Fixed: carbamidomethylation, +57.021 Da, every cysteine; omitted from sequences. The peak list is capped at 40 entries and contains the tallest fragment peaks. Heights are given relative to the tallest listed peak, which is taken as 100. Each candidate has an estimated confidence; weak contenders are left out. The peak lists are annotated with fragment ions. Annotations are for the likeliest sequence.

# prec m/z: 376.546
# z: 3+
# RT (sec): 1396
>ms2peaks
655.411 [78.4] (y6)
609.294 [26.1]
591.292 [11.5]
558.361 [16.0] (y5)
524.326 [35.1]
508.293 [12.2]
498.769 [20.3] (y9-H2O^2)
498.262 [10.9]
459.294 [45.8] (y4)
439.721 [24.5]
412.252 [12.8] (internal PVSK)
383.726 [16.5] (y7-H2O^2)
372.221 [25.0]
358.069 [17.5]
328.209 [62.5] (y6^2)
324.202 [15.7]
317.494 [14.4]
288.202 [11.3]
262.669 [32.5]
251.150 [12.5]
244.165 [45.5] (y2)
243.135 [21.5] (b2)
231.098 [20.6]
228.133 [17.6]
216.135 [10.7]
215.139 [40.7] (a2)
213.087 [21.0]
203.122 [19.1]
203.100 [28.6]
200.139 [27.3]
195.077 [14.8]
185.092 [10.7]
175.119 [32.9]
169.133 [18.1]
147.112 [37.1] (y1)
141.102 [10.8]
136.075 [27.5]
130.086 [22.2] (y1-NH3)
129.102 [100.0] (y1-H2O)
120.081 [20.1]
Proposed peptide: IETEPVSKPK 99%
Intensity explained: 50%
Bond coverage: 6 of 9

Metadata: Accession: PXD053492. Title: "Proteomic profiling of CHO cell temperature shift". This one is from Cricetulus griseus. Recorded for this sample: strain: CHO-K1 (monoclonal antibody producing); material: cells; medium: SFM-II; treatment: temperature shift to 31 °C. The proteins underwent trypsin digestion. These are HCD spectra acquired on Orbitrap Eclipse.